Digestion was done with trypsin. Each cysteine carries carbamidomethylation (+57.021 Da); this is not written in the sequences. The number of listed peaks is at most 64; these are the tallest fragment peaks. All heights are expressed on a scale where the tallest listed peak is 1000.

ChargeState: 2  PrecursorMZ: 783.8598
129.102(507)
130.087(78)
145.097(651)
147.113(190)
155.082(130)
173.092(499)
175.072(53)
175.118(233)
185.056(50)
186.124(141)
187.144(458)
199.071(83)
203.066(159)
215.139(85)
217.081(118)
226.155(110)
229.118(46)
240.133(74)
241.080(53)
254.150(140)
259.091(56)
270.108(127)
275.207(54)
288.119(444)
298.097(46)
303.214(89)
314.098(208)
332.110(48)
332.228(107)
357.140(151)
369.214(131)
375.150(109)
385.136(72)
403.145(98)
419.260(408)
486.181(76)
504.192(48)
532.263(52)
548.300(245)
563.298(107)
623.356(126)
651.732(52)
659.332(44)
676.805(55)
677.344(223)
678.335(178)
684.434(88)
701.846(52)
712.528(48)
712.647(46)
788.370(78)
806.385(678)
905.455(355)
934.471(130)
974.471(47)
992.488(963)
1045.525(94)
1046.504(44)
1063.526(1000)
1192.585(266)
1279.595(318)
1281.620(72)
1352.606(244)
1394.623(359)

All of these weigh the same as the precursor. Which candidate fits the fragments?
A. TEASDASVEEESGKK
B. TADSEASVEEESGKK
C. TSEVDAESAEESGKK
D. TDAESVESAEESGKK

B: TADSEASVEEESGKK.

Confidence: firm
Fragment assignments: 1063.526: y10+, 992.488: y9+, 806.385: y7+, 145.097: a2+, 129.102: y1-H2O+, 173.092: b2+, 288.119: b3+, 419.260: y4+, 1394.623: y13+, 905.455: y8+, 1279.595: y12+, 548.300: y5+, 677.344: y6+, 314.098: int. DSE-H2O, 147.113: y1+, 203.066: int. DS, 357.140: b4-H2O+, 186.124: int. GK, 155.082: b2-H2O+, 270.108: b3-H2O+, 217.081: int. SE, 375.150: b4+, 332.228: y3+, 403.145: int. ADSE, 199.071: int. SE-H2O, 788.370: y7-H2O+, 130.087: y1-NH3+, 486.181: b5-H2O+, 259.091: int. EE, 275.207: y2+, 175.072: int. DS-CO, 241.080: int. EE-H2O, 532.263: y10++, 185.056: int. DS-H2O, 504.192: b5+, 332.110: int. DSE, 974.471: y9-H2O+, 229.118: int. VE, 659.332: y6-H2O+, 1046.504: y10-NH3+